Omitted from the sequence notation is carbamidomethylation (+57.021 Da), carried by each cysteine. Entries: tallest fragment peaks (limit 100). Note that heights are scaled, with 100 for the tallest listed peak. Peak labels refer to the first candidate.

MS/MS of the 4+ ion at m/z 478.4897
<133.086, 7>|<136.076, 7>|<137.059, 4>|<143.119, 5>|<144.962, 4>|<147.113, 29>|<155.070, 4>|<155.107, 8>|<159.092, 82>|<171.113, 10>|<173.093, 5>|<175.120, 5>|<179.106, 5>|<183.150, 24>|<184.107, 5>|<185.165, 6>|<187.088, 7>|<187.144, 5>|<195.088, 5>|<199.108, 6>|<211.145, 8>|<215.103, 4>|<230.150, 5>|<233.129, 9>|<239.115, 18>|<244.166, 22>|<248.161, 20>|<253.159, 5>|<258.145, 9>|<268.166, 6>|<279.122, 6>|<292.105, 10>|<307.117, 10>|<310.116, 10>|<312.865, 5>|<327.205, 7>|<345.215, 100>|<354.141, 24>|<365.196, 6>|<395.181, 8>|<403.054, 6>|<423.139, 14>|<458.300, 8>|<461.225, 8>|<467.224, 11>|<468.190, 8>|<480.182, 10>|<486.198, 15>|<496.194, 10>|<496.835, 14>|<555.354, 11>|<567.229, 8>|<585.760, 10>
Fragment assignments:
  147.113 y1
  159.092 immonium W
  171.113 internal-PT-CO
  183.150 internal-PL-CO
  195.088 internal-HG
  199.108 internal-PT
  211.145 internal-PL
  230.150 y2-H2O
  239.115 b2
  248.161 y2
  310.116 internal-HGD
  327.205 y3-H2O
  345.215 y3
  354.141 b3
  395.181 internal-HAW
  458.300 y4
  467.224 b4
  496.194 internal-WHGD
  555.354 y5
  585.760 b10^2
Proposed peptides:
1) HTDLHAWHGDWPLPTK - 99%
Modifications: none
Intensity explained: 62%
Bonds covered: 9 of 15
Neutral mass: 1909.930 Da
Peptide ends: one end was not made by the enzyme
Residues whose order the peaks leave open: H1-T2, H5-D10

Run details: The analysed material came from Saccharomyces cerevisiae. Recorded for this sample: strain: S288C (BY4741); material: cells; extract: anti-MYC immunoprecipitate. Protease used: trypsin. Acquired on Q Exactive HF.